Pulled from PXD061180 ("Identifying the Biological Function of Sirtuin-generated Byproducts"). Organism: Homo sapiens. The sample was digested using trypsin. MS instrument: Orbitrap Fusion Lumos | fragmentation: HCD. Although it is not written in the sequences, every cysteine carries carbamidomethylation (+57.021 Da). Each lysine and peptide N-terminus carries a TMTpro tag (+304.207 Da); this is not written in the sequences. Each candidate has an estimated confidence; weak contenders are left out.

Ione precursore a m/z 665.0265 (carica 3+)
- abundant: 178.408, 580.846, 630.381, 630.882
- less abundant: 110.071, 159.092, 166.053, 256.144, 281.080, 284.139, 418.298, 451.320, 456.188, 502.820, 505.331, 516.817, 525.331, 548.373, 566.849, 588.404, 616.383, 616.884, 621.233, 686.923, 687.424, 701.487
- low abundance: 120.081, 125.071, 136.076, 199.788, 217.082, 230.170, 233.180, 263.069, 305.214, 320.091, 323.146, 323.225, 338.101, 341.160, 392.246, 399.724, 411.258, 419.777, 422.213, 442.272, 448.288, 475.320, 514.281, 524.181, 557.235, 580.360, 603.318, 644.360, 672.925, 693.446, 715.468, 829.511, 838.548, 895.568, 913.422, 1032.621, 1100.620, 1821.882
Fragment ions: {"166.05": "y1+", "281.08": "y2+", "338.10": "y3+", "524.18": "y4+", "621.23": "y5+", "418.30": "b1+", "475.32": "b2+", "588.40": "b3+", "701.49": "b4+", "838.55": "b5+", "419.78": "b5++", "895.57": "b6+", "448.29": "b6++", "1032.62": "b7+", "516.82": "b7++", "580.85": "b8++", "630.38": "b9++", "686.92": "b10++", "217.08": "y2-CH4SO+", "263.07": "y2-H2O+", "320.09": "y3-H2O+", "557.24": "y5-CH4SO+", "323.15": "internal GHQ", "341.16": "internal PWG", "422.21": "internal GHQV", "456.19": "internal PWGD", "110.07": "H immonium", "159.09": "W immonium", "305.21": "tag ion", "630.88": "b9++ isotope", "687.42": "b10++ isotope"}
Candidate: IGLIHGHQVIPWGDM[Oxidation] [firm, 99%]
Molecular formula: C85[13C]7H142N22[15N]2O23S; Explained intensity: 51%; Bond coverage: 14 of 14; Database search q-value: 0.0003; Organism: Homo sapiens; Measured neutral mass: 1992.058 Da; Order not shown by the fragments: none